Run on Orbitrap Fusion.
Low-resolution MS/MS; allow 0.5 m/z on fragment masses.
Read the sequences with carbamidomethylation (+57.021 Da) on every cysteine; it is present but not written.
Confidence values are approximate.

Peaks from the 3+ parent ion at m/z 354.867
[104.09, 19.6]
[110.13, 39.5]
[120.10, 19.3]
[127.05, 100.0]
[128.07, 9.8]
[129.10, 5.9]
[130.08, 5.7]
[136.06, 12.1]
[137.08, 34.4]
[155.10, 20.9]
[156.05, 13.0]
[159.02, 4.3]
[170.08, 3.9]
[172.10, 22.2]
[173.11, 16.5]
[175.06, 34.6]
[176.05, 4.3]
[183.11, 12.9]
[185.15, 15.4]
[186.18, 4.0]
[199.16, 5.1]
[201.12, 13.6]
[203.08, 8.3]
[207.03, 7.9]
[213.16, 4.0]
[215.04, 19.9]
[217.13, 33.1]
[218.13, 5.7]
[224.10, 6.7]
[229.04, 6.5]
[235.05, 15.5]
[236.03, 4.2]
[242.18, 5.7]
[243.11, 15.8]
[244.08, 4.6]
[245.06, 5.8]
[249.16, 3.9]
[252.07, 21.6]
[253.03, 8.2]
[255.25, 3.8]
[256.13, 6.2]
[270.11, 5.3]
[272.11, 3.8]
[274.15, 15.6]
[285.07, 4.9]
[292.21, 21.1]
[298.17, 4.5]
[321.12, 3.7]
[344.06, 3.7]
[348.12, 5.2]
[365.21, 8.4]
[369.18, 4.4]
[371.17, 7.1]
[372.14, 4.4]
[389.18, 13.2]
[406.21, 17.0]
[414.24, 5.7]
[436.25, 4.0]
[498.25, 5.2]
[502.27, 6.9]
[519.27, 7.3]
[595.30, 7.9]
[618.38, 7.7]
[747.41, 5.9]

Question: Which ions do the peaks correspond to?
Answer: 155.10: y1; 292.21: y2; 406.21: y3; 519.27: y4; 618.38: y5; 747.41: y6; 203.08: b2; 137.08: y1-H2O; 274.15: y2-H2O; 389.18: y3-NH3; 365.21: y6-H2O^2; 185.15: b2-H2O; 298.17: b3-H2O; 175.06: a2; 104.09: immonium M; 110.13: immonium H

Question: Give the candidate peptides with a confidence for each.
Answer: AMIEVINHK[+8.0142] (very high)

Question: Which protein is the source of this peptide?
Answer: Tripeptidyl-peptidase 2 (TPP2, P29144), residues 313 to 321.